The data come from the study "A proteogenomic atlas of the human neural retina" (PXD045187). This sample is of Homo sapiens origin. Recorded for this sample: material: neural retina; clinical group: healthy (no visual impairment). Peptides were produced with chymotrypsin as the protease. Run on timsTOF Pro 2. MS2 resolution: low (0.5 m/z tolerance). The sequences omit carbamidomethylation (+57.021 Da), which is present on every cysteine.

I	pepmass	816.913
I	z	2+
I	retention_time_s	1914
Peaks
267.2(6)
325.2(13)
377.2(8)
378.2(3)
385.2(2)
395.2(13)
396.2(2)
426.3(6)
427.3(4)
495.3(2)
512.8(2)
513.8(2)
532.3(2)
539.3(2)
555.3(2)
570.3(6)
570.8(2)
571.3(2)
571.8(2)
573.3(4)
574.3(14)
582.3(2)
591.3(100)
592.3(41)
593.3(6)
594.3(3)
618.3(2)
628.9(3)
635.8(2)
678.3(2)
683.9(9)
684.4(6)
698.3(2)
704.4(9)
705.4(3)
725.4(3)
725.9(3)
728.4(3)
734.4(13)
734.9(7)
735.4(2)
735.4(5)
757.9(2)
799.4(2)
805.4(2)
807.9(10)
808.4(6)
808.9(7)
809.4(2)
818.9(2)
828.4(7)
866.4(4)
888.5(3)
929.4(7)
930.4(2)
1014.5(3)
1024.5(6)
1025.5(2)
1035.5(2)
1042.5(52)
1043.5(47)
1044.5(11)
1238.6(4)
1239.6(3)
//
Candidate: EGEENRITIPVQTF
P(correct): 0.99
Other contenders: none in contention
Formula: C71H113N19O25
Monoisotopic mass: 1631.8155 Da
Share of listed intensity explained: 63%
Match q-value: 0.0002
Protein: Glial fibrillary acidic protein (GFAP, P14136)
Protein positions: 371-384
Taxon: Homo sapiens
Residues the ladder does not order: E1-I7, P10-V11
Interpreted peaks: 267.2 y2; 395.2 y3; 591.3 y5; 704.4 y6; 805.4 y7; 828.4 b7; 929.4 b8; 1042.5 b9; 1238.6 b11; 683.9 b12^2+; 734.4 b13^2+; 377.2 y3-18; 573.3 y5-18; 574.3 y5-17; 698.3 b6-17; 1024.5 b9-18; 1014.5 a9; 807.9 precursor-18^2+; 396.2 y3 isotope; 592.3 y5 isotope; 705.4 y6 isotope; 930.4 b8 isotope; 1239.6 b11 isotope